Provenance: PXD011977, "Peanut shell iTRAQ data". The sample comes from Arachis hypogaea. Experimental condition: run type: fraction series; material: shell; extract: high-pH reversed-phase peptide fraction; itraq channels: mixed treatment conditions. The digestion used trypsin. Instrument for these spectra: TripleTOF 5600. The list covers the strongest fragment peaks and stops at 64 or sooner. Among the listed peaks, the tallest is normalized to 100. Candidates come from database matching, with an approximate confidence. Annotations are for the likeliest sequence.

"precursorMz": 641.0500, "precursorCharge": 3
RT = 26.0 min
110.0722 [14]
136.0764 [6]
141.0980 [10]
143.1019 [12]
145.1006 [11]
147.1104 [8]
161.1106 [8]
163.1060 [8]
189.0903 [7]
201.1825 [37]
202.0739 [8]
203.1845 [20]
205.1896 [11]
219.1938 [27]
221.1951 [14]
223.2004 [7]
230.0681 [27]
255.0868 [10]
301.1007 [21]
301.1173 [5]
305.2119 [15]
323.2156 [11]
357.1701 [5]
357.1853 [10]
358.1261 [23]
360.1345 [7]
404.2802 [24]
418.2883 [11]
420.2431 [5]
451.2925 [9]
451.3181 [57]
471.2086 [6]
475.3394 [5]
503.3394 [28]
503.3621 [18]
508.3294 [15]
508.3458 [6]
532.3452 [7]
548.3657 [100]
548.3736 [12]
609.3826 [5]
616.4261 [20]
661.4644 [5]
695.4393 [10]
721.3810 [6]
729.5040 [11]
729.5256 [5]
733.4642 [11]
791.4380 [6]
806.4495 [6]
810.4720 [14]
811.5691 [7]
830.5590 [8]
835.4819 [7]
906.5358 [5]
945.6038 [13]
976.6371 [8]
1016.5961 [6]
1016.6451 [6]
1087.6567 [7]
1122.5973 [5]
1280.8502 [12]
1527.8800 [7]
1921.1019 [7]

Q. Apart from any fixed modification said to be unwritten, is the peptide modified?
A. Yes. Mods: an iTRAQ 8-plex tag on the N-terminus and an iTRAQ 8-plex tag on K13.

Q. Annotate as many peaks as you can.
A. y1 +K[iTRAQ8plex] 451.3181, y2 +P 548.3736, y4 +GQ 733.4642, b1 +[iTRAQ8plex]-V 404.2802, b3 +VI 616.4261, b4 +L 729.5256, b5 +T 830.5590, b6 +D 945.6038, b7 +A 1016.6451, b8 +A 1087.6567, tag ion 305.2119

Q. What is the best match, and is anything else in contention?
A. [iTRAQ8plex]-VVILTDAATGQPK[iTRAQ8plex] 0.99

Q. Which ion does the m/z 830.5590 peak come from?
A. The annotation at m/z 830.5590 is b5, which stands for the first 5 residues (VVILT), charge 1+.

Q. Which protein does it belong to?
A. RRM domain-containing protein (Ahy_A08g040332, A0A445BZL7), residues 525 to 537 (shared; other genes: 1).

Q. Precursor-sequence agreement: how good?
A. Expected m/z 641.0575; deviation -11.6 ppm.